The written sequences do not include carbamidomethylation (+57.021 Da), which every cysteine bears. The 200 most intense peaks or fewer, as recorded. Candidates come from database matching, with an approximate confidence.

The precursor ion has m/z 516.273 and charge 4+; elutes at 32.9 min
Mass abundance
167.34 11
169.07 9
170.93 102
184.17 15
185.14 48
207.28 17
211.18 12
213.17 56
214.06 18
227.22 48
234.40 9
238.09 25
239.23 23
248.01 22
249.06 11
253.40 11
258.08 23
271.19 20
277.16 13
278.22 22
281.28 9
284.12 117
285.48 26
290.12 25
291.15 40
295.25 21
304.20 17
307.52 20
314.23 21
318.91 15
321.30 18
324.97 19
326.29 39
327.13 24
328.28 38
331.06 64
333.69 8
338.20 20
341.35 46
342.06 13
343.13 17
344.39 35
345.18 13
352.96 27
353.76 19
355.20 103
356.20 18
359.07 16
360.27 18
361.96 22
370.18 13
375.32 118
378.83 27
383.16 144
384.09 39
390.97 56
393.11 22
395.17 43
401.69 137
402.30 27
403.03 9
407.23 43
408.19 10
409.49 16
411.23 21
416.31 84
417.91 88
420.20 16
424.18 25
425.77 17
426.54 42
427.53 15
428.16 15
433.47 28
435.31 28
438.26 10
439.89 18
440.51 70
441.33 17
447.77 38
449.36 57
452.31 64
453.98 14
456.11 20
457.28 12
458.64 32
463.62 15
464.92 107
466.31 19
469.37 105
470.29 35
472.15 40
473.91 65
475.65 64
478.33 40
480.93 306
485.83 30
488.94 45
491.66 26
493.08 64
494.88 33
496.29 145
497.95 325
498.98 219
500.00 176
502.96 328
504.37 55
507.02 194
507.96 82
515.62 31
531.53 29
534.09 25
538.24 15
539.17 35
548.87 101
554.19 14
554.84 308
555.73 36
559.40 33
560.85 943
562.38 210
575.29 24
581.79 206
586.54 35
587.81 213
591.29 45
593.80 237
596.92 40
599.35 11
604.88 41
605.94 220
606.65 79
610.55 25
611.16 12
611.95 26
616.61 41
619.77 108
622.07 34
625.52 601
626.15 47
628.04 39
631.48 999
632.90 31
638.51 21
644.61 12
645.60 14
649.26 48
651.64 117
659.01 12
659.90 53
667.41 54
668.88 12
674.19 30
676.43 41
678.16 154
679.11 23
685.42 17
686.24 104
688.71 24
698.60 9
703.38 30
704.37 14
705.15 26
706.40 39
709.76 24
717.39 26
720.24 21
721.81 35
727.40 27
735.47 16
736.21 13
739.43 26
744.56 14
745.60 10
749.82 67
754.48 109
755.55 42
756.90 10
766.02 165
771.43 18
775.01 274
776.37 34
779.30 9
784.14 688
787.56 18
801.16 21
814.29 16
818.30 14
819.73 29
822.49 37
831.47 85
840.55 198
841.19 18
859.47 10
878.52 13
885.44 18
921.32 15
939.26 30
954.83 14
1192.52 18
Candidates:
1) GLLVLPDGSSYEGSFAHGKK (confident)
Mods: none; Calculated monoisotopic mass: 2061.0531 Da; Intensity explained: 40%; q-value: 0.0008; Source protein: MORN repeat-containing protein 1 (Tb06.26G9.330, Q587D3); Position in protein: 297-316; Protein's organism: Trypanosoma brucei; Residues whose order the peaks leave open: G1-L2, P6-D7, G8-S9, G13-A16, H17-K20
Matched peaks: 469.37 is y4, 831.47 is y8, 416.31 is y8^2, 480.93 is y9^2, 562.38 is y10^2, 375.32 is y10^3, 605.94 is y11^2, 678.16 is y13^2, 784.14 is y15^2, 840.55 is y16^2, 560.85 is y16^3, 593.80 is y17^3, 631.48 is y18^3, 170.93 is b2, 284.12 is b3, 383.16 is b4, 496.29 is b5, 775.01 is y15-H2O^2, 355.20 is a4 or b7^2, 384.09 is b4 13C

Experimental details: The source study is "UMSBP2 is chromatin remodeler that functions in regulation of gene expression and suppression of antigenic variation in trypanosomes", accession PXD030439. This sample is of Trypanosoma brucei origin. The sample: material: cell lysate; treatment: affinity pull-down with TbUMSBP2 bait; extract: high-salt eluate, SDS-PAGE gel band, tryptic digest. The digesting enzyme was trypsin. Peptides were fragmented with CID and the spectra were recorded on LTQ Orbitrap. The fragment scans are low resolution (about ±0.5 m/z).